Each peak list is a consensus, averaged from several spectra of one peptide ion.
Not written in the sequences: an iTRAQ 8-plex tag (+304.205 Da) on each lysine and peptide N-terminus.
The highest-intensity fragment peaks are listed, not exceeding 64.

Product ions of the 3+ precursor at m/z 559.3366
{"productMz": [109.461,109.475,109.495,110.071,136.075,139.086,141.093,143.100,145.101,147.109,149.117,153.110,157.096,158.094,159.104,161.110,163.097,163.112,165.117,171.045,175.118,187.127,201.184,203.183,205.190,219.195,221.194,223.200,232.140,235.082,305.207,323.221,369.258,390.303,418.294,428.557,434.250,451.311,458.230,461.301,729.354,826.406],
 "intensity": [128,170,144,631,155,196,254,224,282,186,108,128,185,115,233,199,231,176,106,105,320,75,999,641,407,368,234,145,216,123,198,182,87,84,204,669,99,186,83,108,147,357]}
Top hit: IKPPSSPEGR
Confidence: near certain
Modifications: only the fixed ones
Calculated mass: 1674.9878 Da
Intensity explained: 17%
From protein: Glucose-6-phosphate isomerase 1, chloroplastic (PGI1, Q8H103)
Assigned peaks:
ion	m/z
y1	175.118
y2	232.140
y4	458.230
y7	729.354
y8	826.406
b1	418.294
y1-NH3	158.094
a1	390.303
cleaved tag	305.207

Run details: Species sampled: Arabidopsis thaliana. MS2 fragmentation method: HCD.